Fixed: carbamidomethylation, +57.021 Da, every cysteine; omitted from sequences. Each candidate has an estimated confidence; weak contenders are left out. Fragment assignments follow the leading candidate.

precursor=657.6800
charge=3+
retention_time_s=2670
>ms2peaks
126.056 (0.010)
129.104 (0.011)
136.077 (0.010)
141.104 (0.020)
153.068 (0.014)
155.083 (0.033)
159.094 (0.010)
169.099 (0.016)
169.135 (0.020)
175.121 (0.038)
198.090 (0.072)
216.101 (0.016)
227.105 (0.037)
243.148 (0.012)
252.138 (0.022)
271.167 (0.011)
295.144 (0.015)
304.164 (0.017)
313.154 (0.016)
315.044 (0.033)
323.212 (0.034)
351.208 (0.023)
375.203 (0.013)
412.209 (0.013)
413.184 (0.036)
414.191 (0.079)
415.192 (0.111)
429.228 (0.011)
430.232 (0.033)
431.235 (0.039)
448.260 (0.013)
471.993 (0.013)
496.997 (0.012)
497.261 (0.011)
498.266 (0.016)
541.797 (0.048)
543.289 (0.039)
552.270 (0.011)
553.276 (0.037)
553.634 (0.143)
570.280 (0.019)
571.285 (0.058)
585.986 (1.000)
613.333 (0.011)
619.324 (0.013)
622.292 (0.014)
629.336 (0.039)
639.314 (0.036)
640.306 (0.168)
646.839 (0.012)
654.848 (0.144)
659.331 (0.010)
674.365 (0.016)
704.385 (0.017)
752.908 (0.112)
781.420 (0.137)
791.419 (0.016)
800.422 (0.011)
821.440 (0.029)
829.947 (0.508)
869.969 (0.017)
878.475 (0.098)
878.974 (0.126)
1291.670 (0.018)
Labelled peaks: y1 +R = 175.121, y9²⁺ = 541.797, y11²⁺ +PE = 654.848, y12²⁺ +V = 704.385, y13²⁺ +P = 752.908, y14²⁺ +G = 781.420, y15²⁺ +P = 829.947, y16²⁺ +P = 878.475, y16³⁺ = 585.986, b3 +GSA = 216.101, b4 +P = 313.154, y11-NH3 = 1291.670, y15-NH3²⁺ = 821.440, b3-H2O = 198.090, b4-H2O = 295.144, int. PPG = 252.138, int. PGPV = 351.208, int. PPGPV = 448.260, imm Y = 136.077, y16²⁺ iso1 = 878.974
Candidates, best first:
1) GSAPPGPVPEGSIRIYSMR (confidence 90%)
Modified residues: none
Explained intensity: 65%
Protein match: Glutathione S-transferase omega-1 (GSTO1, P78417)
Protein positions: 12-30
Taxon: Homo sapiens
Measured neutral mass: 1970.018 Da
Order taken from the database: G1-A3, P9-E10, G11-M18

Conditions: The sample was taken from Homo sapiens. The protein sample was treated with trypsin for digestion. The technique used to fragment the peptides was HCD.